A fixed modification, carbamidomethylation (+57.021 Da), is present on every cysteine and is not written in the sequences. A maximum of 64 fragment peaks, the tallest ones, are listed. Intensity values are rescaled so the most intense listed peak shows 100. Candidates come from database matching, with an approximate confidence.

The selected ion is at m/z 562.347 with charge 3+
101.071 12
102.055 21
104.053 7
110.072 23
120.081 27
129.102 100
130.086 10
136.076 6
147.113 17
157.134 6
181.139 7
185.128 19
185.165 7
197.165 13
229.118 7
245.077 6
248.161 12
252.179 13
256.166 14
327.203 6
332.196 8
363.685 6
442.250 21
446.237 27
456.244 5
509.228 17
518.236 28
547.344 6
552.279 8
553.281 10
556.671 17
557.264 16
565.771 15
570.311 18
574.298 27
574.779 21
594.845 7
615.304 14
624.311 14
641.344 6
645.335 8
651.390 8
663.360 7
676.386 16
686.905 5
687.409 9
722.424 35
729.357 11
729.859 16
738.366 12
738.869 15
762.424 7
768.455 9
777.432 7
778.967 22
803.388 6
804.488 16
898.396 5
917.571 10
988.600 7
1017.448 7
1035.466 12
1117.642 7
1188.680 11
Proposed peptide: KLAALAEALKEVSLTK
Confidence in the match: 99%
Alternatives: none in contention
PTMs: none; Formula: C76H137N19O23; From protein: Protein SHQ1 homolog (SHQ1, Q6PI26); Position in protein: 397-412; Taxon: Homo sapiens; Residues the ladder does not order: V12-L14
Fragment assignments:
mz,ion
102.06,E immonium
129.10,y1-H2O
130.09,y1-NH3
147.11,y1
248.16,y2
256.17,internal LAA
327.20,internal AALA
547.34,y5
556.67,precursor-NH3^3+
594.85,y11^2+
651.39,y12^2+
676.39,y6
686.91,y13^2+
687.41,y13^2+ isotope
722.42,y14^2+
768.46,b8
778.97,y15^2+
804.49,y7
917.57,y8
988.60,y9
1117.64,y10
1188.68,y11

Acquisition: Material from Homo sapiens was analysed. Triplex SILAC-labelled cells treated with DMSO or lenalidomide; lysates digested, either anti-K-ε-GG (diGly) peptide enrichment or whole proteome; basic reversed-phase fractionation; LC-MS/MS on Q Exactive. Sample conditions: extract: whole proteome; method: triplex SILAC (light/medium/heavy), basic reversed-phase fractionation, Q Exactive; silac mix: light DMSO, medium lenalidomide 1 uM, heavy lenalidomide 10 uM; fraction: 04. Peptides were produced with trypsin as the protease. The spectra were recorded with HCD fragmentation.